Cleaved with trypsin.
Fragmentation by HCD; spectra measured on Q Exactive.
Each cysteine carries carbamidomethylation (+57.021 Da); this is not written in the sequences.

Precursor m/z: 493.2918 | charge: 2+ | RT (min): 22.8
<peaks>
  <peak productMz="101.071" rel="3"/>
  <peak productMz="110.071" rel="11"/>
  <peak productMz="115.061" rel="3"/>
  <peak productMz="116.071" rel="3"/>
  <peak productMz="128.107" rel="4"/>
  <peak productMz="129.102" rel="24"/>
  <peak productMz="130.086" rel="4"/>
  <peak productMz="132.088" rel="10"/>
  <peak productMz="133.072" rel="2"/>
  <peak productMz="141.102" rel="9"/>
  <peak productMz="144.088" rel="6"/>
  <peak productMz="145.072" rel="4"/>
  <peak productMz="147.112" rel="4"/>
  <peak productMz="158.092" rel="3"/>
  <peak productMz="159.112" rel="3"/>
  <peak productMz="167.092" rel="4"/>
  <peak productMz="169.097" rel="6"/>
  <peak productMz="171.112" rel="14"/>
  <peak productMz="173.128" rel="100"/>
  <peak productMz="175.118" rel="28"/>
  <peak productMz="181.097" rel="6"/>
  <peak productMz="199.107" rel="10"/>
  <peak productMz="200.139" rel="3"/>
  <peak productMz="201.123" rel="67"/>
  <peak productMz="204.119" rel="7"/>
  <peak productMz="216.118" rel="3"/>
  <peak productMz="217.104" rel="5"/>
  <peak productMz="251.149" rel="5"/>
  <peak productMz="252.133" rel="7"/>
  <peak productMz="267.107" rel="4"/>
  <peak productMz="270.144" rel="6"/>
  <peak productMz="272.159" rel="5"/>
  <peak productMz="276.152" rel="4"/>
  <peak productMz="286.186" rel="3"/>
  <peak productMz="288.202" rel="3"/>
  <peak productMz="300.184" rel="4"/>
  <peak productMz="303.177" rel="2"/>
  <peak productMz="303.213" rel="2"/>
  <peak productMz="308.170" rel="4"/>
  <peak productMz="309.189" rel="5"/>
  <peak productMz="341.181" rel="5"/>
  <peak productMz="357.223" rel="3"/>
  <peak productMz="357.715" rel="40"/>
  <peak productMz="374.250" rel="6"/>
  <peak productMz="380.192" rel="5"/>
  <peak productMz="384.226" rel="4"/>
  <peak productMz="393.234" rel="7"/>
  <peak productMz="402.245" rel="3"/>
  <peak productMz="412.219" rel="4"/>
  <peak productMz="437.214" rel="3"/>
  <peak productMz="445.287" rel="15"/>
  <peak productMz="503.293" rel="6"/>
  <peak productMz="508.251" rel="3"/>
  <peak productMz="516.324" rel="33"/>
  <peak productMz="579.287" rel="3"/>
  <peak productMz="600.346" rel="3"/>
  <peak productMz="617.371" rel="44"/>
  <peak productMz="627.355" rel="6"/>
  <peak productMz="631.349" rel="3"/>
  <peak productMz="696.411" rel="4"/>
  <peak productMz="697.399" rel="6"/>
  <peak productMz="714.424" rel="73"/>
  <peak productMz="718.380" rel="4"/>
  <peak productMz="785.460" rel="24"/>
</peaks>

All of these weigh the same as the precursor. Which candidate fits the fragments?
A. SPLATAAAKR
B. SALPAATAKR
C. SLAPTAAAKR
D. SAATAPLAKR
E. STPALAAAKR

The peptide is SLAPTAAAKR (C).

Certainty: very high, 99%
Marked peaks: 173.128: a2, 714.424: y7, 201.123: b2, 617.371: y6, 357.715: y7^2, 516.324: y5, 175.118: y1, 785.460: y8, 445.287: y4, 171.112: internal PT-CO, 199.107: internal PT, 141.102: internal AP-CO, 393.234: y8^2, 252.133: internal APT-H2O, 169.097: internal AP, 374.250: y3, 181.097: internal PT-H2O, 697.399: y7-NH3, 270.144: internal APT, 272.159: b3, 309.189: y6^2, 341.181: internal APTA, 384.226: y8-H2O^2, 412.219: internal PTAAA, 300.184: y6-H2O^2, 696.411: y7-H2O, 286.186: y2-NH3, 200.139: internal AK, 600.346: y6-NH3, 357.223: y3-NH3, 158.092: y1-NH3, 303.213: y2